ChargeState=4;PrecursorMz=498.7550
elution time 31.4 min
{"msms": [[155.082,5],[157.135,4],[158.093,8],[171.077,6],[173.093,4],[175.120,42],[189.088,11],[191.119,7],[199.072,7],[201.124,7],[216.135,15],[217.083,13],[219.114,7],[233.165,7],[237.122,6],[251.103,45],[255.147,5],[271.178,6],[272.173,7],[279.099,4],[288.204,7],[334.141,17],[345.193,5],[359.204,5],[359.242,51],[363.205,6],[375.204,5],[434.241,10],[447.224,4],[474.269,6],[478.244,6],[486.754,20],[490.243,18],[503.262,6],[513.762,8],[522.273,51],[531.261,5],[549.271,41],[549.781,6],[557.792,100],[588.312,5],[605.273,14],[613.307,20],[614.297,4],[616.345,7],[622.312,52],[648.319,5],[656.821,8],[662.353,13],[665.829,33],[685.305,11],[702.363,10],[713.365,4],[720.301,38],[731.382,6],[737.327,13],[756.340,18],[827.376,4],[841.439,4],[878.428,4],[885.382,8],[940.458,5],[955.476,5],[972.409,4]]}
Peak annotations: 175.120 = y1 +R; 288.204 = y2 +L; 359.242 = y3 +A; 474.269 = y4 +D; 588.312 = y5 +N; 486.754 = y8^2+ +NRN; 522.273 = y9^2+ +A; 557.792 = y10^2+ +A; 622.312 = y11^2+ +E; 665.829 = y12^2+ +S; 216.135 = b2 +SK; 363.205 = b3 +F; 434.241 = b4 +A; 549.271 = b5 +D; 662.353 = b6 +L; 878.428 = b8 +SE; 158.093 = y1-NH3; 271.178 = y2-NH3; 841.439 = y7-NH3; 955.476 = y8-NH3; 478.244 = y8-NH3^2+; 513.762 = y9-NH3^2+; 613.307 = y11-H2O^2+; 656.821 = y12-H2O^2+; 713.365 = y13-H2O^2+; 345.193 = b3-H2O; 531.261 = b5-H2O; 731.382 = b7-H2O; 189.088 = SE-CO internal; 191.119 = FA-CO internal; 199.072 = SE-H2O internal; 201.124 = LS internal; 217.083 = SE internal; 219.114 = FA internal; 334.141 = FAD internal; 447.224 = FADL internal
Likeliest peptide: SKFADLSEAANRNNDALR
Posterior probability: 99%
Formula: C82H134N28O30 | Calculated monoisotopic mass: 1990.9821 Da | Mass error: +4.4 ppm | Matched intensity: 69% | Protein: Vimentin (VIM, P08670) | Organism: Homo sapiens | Observed mass: 1990.991 Da | Residues whose order the peaks leave open: S1-K2, N11-N13

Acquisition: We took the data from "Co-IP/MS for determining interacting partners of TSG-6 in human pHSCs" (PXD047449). The sample derives from Homo sapiens. Recorded for this sample: material: primary hepatic stellate cells; treatment: recombinant His-tagged TSG-6; time: 2 h; extract: anti-His tag co-immunoprecipitation. Digestion was done with trypsin. Tandem mass spectra were obtained on Orbitrap Fusion by means of HCD fragmentation.